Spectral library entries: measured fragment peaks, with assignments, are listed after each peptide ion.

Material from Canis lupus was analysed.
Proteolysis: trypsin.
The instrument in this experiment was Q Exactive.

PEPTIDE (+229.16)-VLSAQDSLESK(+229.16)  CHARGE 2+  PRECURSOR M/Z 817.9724
101.071: 4 = imm. Q
110.071: 14
112.087: 4
133.043: 4
173.150: 8
175.119: 7
175.157: 3
176.160: 7
186.153: 4
188.160: 5
216.098: 13
229.167: 4
230.171: 100 = intact tag
248.181: 6
289.096: 4
301.244: 26 = a1
329.183: 8
329.239: 44 = b1
360.135: 2
376.276: 23 = y1
386.259: 3
414.330: 4 = a2
442.323: 21 = b2
463.308: 24 = y2
473.330: 15
520.215: 3
529.355: 15 = b3
533.328: 2
560.360: 6
572.398: 3 = a4
592.351: 10 = y3
600.395: 8 = b4
604.370: 5
636.865: 5
643.438: 4
687.392: 2
705.434: 7 = y4
728.453: 7 = b5
733.412: 4
764.457: 6
792.468: 23 = y5
808.968: 8 = precursor-H2O++
809.467: 10 = precursor-NH3++
835.489: 4
843.479: 20 = b6
845.857: 3
906.526: 3
907.497: 10 = y6
930.514: 8 = b7
1018.530: 2 = y7-NH3
1035.547: 6 = y7
1043.593: 4 = b8
1106.586: 7 = y8
1172.640: 9 = b9
1193.623: 13 = y9
1259.671: 4 = b10
1277.678: 3
1306.707: 16 = y10
1405.777: 4
1459.781: 3
1460.801: 3
1462.794: 3
1476.809: 4
1477.811: 20
Confidence: almost certain, 99%